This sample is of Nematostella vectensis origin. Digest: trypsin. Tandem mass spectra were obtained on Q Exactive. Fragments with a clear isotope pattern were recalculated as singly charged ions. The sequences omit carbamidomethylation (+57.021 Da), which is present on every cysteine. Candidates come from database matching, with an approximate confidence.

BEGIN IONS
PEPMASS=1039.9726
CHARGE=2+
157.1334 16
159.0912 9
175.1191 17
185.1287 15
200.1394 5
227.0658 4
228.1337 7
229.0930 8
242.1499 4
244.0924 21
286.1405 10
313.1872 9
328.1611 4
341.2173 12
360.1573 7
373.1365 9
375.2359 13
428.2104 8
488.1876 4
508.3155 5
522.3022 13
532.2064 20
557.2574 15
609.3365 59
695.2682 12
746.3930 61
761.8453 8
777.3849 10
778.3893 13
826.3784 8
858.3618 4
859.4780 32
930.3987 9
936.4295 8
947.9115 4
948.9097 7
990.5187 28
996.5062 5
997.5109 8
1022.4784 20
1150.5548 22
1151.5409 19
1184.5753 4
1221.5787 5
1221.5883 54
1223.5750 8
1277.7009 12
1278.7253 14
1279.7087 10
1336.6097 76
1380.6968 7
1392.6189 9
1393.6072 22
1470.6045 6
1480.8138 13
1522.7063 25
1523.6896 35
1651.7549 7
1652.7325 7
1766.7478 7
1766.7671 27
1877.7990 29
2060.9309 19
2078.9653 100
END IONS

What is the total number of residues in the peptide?
17 residues long.

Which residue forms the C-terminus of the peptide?
R = arginine.

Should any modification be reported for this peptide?
No, none.

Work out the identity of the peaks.
175.1191: y1 +R; 375.2359: y3 +SL; 522.3022: y4 +F; 609.3365: y5 +S; 746.3930: y6 +H; 859.4780: y7 +L; 990.5187: y8 +M; 1150.5548: y9 +C; 1221.5883: y10 +A; 1336.6097: y11 +D; 1522.7063: y12 +W; 761.8453: y12^2; 1651.7549: y13 +E; 826.3784: y13^2; 1766.7671: y14 +D; 947.9115: y15^2 +Q; 185.1287: b2 +AL; 313.1872: b3 +Q; 428.2104: b4 +D; 557.2574: b5 +E; 858.3618: b7 +WD; 1470.6045: b12; 1877.7990: y15-NH3; 157.1334: a2; 242.1499: LQ internal; 244.0924: QD internal; 373.1365: QDE internal; 159.0912: imm W

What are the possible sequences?
ALQDEWDACMLHSFSLR, probability 99%